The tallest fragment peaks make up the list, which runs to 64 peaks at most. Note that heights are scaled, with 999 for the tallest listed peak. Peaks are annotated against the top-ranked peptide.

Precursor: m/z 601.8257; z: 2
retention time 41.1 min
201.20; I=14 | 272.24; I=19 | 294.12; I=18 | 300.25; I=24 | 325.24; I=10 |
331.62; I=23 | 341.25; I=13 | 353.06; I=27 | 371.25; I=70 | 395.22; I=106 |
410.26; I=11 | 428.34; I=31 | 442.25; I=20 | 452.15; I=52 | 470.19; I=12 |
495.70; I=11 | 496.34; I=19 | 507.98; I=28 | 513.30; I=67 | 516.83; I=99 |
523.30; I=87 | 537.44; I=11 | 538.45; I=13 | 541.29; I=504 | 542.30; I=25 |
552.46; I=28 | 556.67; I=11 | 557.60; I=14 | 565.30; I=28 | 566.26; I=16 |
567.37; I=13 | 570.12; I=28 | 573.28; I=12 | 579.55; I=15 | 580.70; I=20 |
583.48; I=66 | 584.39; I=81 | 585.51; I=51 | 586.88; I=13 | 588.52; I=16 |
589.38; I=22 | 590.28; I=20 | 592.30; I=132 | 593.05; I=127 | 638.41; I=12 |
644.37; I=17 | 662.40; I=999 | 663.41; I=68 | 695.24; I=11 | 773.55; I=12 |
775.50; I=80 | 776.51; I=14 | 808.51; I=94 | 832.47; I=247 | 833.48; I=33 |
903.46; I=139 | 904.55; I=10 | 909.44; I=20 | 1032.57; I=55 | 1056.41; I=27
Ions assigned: {"y3 +TM[+15.9949]K": 395.22, "y5 +GI": 565.30, "y6 +P": 662.40, "y6 2+": 331.62, "y7 +L": 775.50, "y8 +G": 832.47, "y9 +A": 903.46, "y10 +E": 1032.57, "y10 2+": 516.83, "y11 2+ +A": 552.46, "b3 +VAE": 300.25, "b4 +A": 371.25, "b5 +G": 428.34, "b6 +L": 541.29, "b7 +P": 638.41, "b9 +GI": 808.51, "b4-H2O": 353.06, "b6-H2O": 523.30, "a6": 513.30, "parent-H2O 2+": 593.05, "b6 M+1": 542.30, "y6 M+1": 663.41, "y7 M+1": 776.51, "y8 M+1": 833.48, "y9 M+1": 904.55}
Proposed sequence: VAEAGLPGITM[+15.9949]K
Assignment confidence: 99%
PTMs: oxidation on M11
Molecular formula: C52H91N13O17S
Theoretical neutral mass: 1201.6377 Da
Precursor mass error: -0.7 ppm
Intensity explained: 78%
Bond coverage: 8 of 11
Species: Bacteroides thetaiotaomicron
Precursor neutral mass: 1201.637 Da
Stretches of unproven order: G8-I9, T10-K12

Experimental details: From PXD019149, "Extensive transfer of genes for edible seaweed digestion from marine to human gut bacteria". The sample under study is from Bacteroides thetaiotaomicron. Conditions of this sample: strain: 3731. Proteolytic enzyme: trypsin. Fragmentation: CID; instrument: LTQ Orbitrap Classic. Fragment masses are of low resolution, good to about 0.5 m/z.